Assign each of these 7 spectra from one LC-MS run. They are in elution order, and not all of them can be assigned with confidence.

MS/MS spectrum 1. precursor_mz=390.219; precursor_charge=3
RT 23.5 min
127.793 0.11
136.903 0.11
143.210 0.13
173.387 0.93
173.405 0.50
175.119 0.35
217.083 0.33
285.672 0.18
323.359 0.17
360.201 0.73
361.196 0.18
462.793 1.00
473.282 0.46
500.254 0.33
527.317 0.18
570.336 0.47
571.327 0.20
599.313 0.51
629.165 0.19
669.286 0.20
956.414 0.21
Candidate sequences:
1) DEVRVPIANR, high
Marked peaks: 175.119 -> y1; 360.201 -> y3; 473.282 -> y4; 570.336 -> y5; 285.672 -> y5++; 462.793 -> y8++; 527.317 -> y9++; 500.254 -> b4; 599.313 -> b5; 217.083 -> a2

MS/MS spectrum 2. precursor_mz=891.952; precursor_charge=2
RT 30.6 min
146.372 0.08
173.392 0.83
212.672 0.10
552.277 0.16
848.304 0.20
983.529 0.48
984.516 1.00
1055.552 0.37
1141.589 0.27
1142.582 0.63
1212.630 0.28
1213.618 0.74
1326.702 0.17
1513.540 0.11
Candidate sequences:
1) EAAANLASAPIQQ[+0.9840]VENR, very low
2) EAAANLASAPIQ[+0.9840]QVENR, very low
3) EAAANLASAPIQQVEN[+0.9840]R, very low
The fragments leave the site open.
Marked peaks (top candidate): 984.516 -> y8; 1055.552 -> y9; 1142.582 -> y10; 1213.618 -> y11; 1326.702 -> y12; 552.277 -> b6-H2O

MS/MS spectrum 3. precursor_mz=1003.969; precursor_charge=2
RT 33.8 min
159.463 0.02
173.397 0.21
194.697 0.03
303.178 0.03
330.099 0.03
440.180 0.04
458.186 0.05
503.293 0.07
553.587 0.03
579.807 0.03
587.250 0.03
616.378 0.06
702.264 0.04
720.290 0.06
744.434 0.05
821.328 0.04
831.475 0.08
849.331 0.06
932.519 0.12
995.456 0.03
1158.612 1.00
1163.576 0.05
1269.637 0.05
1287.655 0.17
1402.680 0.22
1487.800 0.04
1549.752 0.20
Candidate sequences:
1) VGDGEFDEPETSGALSLAGR, high
Marked peaks: 303.178 -> y3; 503.293 -> y5; 616.378 -> y6; 744.434 -> y8; 831.475 -> y9; 932.519 -> y10; 1158.612 -> y12; 579.807 -> y12++; 1287.655 -> y13; 1402.680 -> y14; 1549.752 -> y15; 458.186 -> b5; 720.290 -> b7; 849.331 -> b8; 1269.637 -> y13-H2O; 440.180 -> b5-H2O; 587.250 -> b6-H2O; 702.264 -> b7-H2O; 821.328 -> a8; 995.456 -> parent-NH3++

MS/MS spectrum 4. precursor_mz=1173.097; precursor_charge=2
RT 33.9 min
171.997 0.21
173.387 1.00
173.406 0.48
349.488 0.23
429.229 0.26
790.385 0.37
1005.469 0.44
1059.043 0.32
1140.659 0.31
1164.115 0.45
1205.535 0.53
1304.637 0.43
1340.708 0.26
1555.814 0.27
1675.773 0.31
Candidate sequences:
1) LDTIVKEELVEASQPYEQ[+0.9840]PR, medium
Marked peaks: 790.385 -> y6; 1005.469 -> y8; 1205.535 -> y10; 1304.637 -> y11; 1675.773 -> y14; 1059.043 -> y18++; 1140.659 -> b10; 1340.708 -> b12; 1555.814 -> b14; 1164.115 -> parent-H2O++

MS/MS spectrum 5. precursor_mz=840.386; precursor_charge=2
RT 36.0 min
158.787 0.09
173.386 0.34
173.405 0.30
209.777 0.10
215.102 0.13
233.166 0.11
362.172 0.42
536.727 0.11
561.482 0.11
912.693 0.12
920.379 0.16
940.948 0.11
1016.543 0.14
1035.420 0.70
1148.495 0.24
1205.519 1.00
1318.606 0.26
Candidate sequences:
1) VDFLGIDEN[-17.0265]DTETTK, very low
Marked peaks: 920.379 -> y8; 1035.420 -> y9; 1148.495 -> y10; 1205.519 -> y11; 1318.606 -> y12; 215.102 -> b2; 362.172 -> b3

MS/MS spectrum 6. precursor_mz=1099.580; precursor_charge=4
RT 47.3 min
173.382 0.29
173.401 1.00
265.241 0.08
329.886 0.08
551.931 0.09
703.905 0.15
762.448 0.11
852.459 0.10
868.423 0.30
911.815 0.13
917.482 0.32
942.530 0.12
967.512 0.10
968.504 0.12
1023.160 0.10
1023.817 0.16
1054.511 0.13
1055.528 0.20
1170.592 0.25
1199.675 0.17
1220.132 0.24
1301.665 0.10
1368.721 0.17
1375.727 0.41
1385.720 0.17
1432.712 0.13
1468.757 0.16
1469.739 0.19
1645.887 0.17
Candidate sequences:
1) IKPPYFPAVIGLYGEPTIVN[+0.9840]NVETVSNLPWIVQHGGEAFK, very low
2) IKPPYFPAVIGLYGEPTIVNNVETVSN[+0.9840]LPWIVQHGGEAFK, very low
3) IKPPYFPAVIGLYGEPTIVNN[+0.9840]VETVSNLPWIVQHGGEAFK, very low
The fragments leave the site open.
Marked peaks (top candidate): 1368.721 -> y12; 1170.592 -> y21++; 1220.132 -> y22++; 1375.727 -> y25++; 917.482 -> y25+++; 1468.757 -> y27++; 1645.887 -> b15

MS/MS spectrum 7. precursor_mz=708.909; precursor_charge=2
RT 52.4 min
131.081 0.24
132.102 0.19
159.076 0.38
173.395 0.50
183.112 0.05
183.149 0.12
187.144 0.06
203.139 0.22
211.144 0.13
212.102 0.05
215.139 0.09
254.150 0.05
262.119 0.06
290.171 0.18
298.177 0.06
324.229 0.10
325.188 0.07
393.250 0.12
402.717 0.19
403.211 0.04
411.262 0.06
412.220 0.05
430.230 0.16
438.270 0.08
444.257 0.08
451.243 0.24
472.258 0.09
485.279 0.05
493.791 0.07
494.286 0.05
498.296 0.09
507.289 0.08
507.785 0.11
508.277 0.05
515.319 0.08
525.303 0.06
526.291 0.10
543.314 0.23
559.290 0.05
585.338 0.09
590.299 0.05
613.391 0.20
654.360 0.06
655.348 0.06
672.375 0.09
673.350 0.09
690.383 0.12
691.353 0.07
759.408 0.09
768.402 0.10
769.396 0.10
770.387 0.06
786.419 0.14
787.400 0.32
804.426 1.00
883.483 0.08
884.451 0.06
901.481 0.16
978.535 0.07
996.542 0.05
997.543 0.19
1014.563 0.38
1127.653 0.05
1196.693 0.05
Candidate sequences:
1) LTTNIFNPLISAL, high
Marked peaks: 132.102 -> y1; 203.139 -> y2; 290.171 -> y3; 613.391 -> y6; 215.139 -> b2; 430.230 -> b4; 543.314 -> b5; 690.383 -> b6; 804.426 -> b7; 901.481 -> b8; 1014.563 -> b9; 1127.653 -> b10; 298.177 -> b3-H2O; 412.220 -> b4-H2O; 525.303 -> b5-H2O; 526.291 -> b5-NH3; 672.375 -> b6-H2O; 673.350 -> b6-NH3; 786.419 -> b7-H2O; 787.400 -> b7-NH3; 884.451 -> b8-NH3; 997.543 -> b9-NH3; 187.144 -> a2; 515.319 -> a5; 131.081 -> int(SA-CO); 159.076 -> int(SA); 183.149 -> int(PL-CO); 211.144 -> int(PL); 212.102 -> int(NP); 262.119 -> int(FN); 324.229 -> int(PLI); 325.188 -> int(NPL); 411.262 -> int(PLIS); 438.270 -> int(NPLI); 472.258 -> int(IFNP)

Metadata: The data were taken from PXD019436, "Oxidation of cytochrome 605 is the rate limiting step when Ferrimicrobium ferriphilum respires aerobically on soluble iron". The sample derives from Ferrimicrobium acidiphilum DSM 19497. Sample details: run type: fraction series; strain: DSM 19497; material: cells; fraction: basic reverse phase fraction 05. Proteolytic enzyme: trypsin. Spectra were recorded on Orbitrap Fusion using HCD fragmentation.